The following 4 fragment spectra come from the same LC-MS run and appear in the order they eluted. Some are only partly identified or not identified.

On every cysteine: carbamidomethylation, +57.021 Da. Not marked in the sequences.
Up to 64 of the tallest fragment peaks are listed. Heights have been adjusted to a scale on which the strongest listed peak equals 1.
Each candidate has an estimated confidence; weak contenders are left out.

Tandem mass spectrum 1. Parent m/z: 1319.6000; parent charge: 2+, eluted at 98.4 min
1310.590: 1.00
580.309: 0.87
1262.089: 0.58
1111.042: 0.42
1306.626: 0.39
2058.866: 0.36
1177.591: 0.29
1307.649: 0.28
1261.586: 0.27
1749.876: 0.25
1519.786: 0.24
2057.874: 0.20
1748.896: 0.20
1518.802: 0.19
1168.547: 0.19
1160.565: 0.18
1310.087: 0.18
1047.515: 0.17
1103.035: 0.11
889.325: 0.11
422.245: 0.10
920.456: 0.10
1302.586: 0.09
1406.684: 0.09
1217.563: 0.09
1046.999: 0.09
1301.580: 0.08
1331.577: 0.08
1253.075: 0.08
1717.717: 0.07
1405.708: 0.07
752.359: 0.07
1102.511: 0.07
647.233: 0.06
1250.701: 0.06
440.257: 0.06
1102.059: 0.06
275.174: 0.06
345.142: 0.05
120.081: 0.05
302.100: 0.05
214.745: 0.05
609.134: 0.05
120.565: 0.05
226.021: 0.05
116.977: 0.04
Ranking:
#1 DGEDQTQDTELVETRPAGDGTFQK at M+1 (prob. 0.90)
Formula: C108H169N31O46 | Monoisotopic mass: 2636.1838 Da | Matched intensity: 77% | Bonds covered: 14 of 23 | Measured neutral mass: 2637.185 Da (M+1 peak)
Peak assignments: {"y2": 275.174, "y3": 422.245, "y5": 580.309, "y7": 752.359, "y9": 920.456, "y11": 1177.591, "y12": 1306.626, "y13": 1405.708, "y14": 1518.802, "y16": 1748.896, "y19++": 1046.999, "y20++": 1111.042, "y21++": 1168.547, "y23++": 1261.586, "b3": 302.100, "b8": 889.325, "b12": 1331.577, "b15": 1717.717, "b19": 2057.874, "y11-NH3": 1160.565, "y20-NH3++": 1102.511, "y23-NH3++": 1253.075, "precursor-H2O++": 1310.087, "precursor-NH3++": 1310.590, "int(DQT)": 345.142, "immonium F": 120.081, "y23++ isotope": 1262.089, "b19 isotope": 2058.866}

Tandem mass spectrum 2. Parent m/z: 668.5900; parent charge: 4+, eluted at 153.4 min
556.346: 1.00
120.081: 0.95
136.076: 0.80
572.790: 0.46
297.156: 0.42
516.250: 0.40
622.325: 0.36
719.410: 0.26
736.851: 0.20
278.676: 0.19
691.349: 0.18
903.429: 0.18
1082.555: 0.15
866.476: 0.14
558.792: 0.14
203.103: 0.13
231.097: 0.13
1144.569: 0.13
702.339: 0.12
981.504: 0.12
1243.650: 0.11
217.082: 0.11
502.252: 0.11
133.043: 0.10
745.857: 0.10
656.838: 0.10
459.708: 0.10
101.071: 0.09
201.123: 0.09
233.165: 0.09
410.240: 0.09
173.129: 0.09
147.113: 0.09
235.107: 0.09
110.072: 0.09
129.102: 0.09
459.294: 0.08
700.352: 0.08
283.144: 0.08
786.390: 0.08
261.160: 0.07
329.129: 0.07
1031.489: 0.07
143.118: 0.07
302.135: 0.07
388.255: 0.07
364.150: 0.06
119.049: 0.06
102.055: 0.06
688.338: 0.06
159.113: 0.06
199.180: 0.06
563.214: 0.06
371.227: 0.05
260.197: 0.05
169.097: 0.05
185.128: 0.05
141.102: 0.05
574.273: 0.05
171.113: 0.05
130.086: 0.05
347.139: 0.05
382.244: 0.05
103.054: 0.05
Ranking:
#1 TEALN[+0.9840]HHNLLVCSVTDFYPAQIK (prob. 0.60)
#2 TEALNHHN[+0.9840]LLVCSVTDFYPAQIK (prob. 0.40)
The doubt is over which residue is modified.
Measured neutral mass: 2670.331 Da
Peak assignments for the leading candidate: {"y1": 147.113, "y2": 260.197, "y3": 388.255, "y4": 459.294, "y5": 556.346, "y5++": 278.676, "y6": 719.410, "y7": 866.476, "y8": 981.504, "y9": 1082.555, "b2": 231.097, "b3": 302.135, "b8++": 459.708, "b9": 1031.489, "b9++": 516.250, "b10": 1144.569, "b10++": 572.790, "b11": 1243.650, "b11++": 622.325, "b12++": 702.339, "b13++": 745.857, "b16++": 903.429, "y1-H2O": 129.102, "y1-NH3": 130.086, "y3-NH3": 371.227, "b13-H2O++": 736.851, "b14-H2O++": 786.390, "a2": 203.103, "int(PA-CO)": 141.102, "int(PA)": 169.097, "int(VT-CO)": 173.129, "int(AL)": 185.128, "int(VT)": 201.123, "int(TD)": 217.082, "int(PAQ)": 297.156, "int(VCS-H2O)": 329.129, "int(VCS)": 347.139, "int(TDF)": 364.150, "int(PAQI)": 410.240, "int(HHNL)": 502.252, "immonium Q": 101.071, "immonium E": 102.055, "immonium H": 110.072, "immonium F": 120.081, "immonium C(cam)": 133.043, "immonium Y": 136.076}

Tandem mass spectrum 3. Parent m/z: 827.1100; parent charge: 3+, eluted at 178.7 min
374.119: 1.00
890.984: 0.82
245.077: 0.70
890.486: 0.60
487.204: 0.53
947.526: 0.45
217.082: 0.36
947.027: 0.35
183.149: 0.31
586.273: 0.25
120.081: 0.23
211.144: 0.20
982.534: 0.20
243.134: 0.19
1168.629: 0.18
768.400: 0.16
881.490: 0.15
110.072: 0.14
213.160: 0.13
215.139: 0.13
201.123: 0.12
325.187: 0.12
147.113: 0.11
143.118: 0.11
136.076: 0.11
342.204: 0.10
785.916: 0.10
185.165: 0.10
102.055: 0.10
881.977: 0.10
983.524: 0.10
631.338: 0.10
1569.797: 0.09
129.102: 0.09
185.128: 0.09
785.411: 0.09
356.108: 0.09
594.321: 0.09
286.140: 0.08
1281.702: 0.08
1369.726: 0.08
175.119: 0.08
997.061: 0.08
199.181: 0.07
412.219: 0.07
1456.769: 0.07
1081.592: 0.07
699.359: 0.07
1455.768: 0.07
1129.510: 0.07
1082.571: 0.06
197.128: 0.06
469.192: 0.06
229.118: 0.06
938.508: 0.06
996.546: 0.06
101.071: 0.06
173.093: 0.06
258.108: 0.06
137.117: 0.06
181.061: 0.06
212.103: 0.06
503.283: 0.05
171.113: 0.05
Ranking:
#1 DEELVLPINSSLSVTLHQDQLK at M+1 (prob. 0.90)
Formula: C108H180N28O38 | Monoisotopic mass: 2477.3013 Da | Matched intensity: 85% | Bonds covered: 16 of 21 | Species: Homo sapiens | Measured neutral mass: 2478.308 Da (M+1 peak)
Peak assignments: {"y1": 147.113, "y4": 503.283, "y5": 631.338, "y6": 768.400, "y7": 881.490, "y8": 982.534, "y9": 1081.592, "y10": 1168.629, "y11": 1281.702, "y13": 1455.768, "y14": 1569.797, "y14++": 785.411, "y16++": 890.486, "y17++": 947.027, "y18++": 996.546, "b2": 245.077, "b3": 374.119, "b4": 487.204, "b5": 586.273, "b6": 699.359, "y1-H2O": 129.102, "y16-NH3++": 881.977, "y17-NH3++": 938.508, "b3-H2O": 356.108, "b4-H2O": 469.192, "a2": 217.082, "int(LP-CO)": 183.149, "int(LV-CO)": 185.165, "int(TL-H2O)": 197.128, "int(SL)": 201.123, "int(LP)": 211.144, "int(LV)": 213.160, "int(TL)": 215.139, "int(EL)": 243.134, "int(PIN)": 325.187, "int(ELV)": 342.204, "int(PINS)": 412.219, "immonium Q": 101.071, "immonium E": 102.055, "immonium H": 110.072, "y14++ isotope": 785.916, "y16++ isotope": 890.984, "y17++ isotope": 947.526, "y13 isotope": 1456.769}

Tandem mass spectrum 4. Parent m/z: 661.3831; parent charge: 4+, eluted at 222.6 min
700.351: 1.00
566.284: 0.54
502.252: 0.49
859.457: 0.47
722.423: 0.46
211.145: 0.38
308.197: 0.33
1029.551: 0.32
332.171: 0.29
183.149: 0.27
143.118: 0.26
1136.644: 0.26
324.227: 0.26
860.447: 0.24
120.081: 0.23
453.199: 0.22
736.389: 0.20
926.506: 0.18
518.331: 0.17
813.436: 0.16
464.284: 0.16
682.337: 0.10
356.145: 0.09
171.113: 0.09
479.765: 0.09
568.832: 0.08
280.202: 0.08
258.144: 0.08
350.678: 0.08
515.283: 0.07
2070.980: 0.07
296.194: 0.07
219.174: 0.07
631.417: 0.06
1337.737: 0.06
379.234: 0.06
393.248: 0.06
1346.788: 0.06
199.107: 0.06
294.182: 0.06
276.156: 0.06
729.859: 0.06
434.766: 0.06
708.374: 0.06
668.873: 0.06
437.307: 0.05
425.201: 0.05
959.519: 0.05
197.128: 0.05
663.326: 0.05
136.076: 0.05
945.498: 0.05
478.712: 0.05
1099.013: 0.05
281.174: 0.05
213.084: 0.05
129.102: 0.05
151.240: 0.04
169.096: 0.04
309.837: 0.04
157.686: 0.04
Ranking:
#1 AVPPEEIPPVVAPPIPLLLPTPEEK (prob. 0.90)
Formula: C126H204N26O35 | Monoisotopic mass: 2641.4982 Da | Matched intensity: 73% | Bonds covered: 11 of 24 | Species: Homo sapiens | Measured neutral mass: 2641.503 Da
Peak assignments: {"y2": 276.156, "y4": 502.252, "y6": 700.351, "y6++": 350.678, "y7": 813.436, "y8": 926.506, "y10": 1136.644, "y10++": 568.832, "y12": 1346.788, "y13++": 722.423, "b2": 171.113, "b7": 736.389, "b10": 1029.551, "y1-H2O": 129.102, "y2-H2O": 258.144, "y6-H2O": 682.337, "a2": 143.118, "int(AP)": 169.096, "int(IP-CO)": 183.149, "int(VP)": 197.128, "int(PT)": 199.107, "int(IP)": 211.145, "int(VPP)": 294.182, "int(IPP)": 308.197, "int(IPL)": 324.227, "int(PEE)": 356.145, "int(APPI)": 379.234, "int(PPVV)": 393.248, "int(PTPE)": 425.201, "int(PPEE)": 453.199, "int(PPVVA)": 464.284, "int(PPIPL)": 518.331, "int(PPEEI)": 566.284, "int(PPIPLL)": 631.417}

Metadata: Material from Homo sapiens was analysed. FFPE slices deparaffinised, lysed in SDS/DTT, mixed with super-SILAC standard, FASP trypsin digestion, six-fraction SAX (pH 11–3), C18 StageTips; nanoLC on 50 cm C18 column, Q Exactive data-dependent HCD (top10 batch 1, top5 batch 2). Conditions of this sample: material: formalin-fixed paraffin-embedded tumor tissue; clinical group: diffuse large B-cell lymphoma; mixed: patient tumor and super-SILAC cell line standard; extract: tryptic peptides, strong anion exchange fractionation. Proteolysis was carried out with trypsin. Fragmentation used: HCD.